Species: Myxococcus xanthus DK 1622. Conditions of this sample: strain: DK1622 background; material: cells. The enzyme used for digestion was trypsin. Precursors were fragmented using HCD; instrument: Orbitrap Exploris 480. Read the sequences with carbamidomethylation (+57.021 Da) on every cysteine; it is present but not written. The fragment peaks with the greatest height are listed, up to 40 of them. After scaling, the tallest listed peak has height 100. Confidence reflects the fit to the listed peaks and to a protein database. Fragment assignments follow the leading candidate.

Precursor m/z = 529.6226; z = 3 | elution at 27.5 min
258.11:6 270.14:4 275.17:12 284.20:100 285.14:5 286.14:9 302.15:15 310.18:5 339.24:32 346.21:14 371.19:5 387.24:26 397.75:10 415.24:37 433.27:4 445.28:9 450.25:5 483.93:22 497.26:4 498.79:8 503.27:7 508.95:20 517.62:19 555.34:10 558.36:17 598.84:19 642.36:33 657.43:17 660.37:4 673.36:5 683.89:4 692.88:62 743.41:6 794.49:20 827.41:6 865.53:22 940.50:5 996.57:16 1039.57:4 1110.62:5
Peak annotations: {"275.17": "y3", "284.20": "LVA internal", "286.14": "b3-H2O", "346.21": "y4", "397.75": "y8(2+)", "433.27": "y9(2+)", "445.28": "y5", "498.79": "y10(2+)", "555.34": "y11(2+)", "558.36": "y6", "598.84": "y12(2+)", "642.36": "y13(2+)", "657.43": "y7", "683.89": "y14-H2O(2+)", "692.88": "y14(2+)", "743.41": "y15(2+)", "794.49": "y8", "865.53": "y9", "996.57": "y10"}
Proposed peptide: TTTSSLMAHVLVAAGK
Probability: 99%
Alternative assignments: none close
PTMs: none | Error: -2.4 ppm | Backbone bonds with an ion: 13 of 15 | From protein: UDP-N-acetylmuramate:L-alanyl-gamma-D-glutamyl-meso-diaminopimelate ligase (mpl, Q1DB17) | Species: Myxococcus xanthus | Neutral mass: 1585.846 Da | Residues whose order the peaks leave open: A14-K16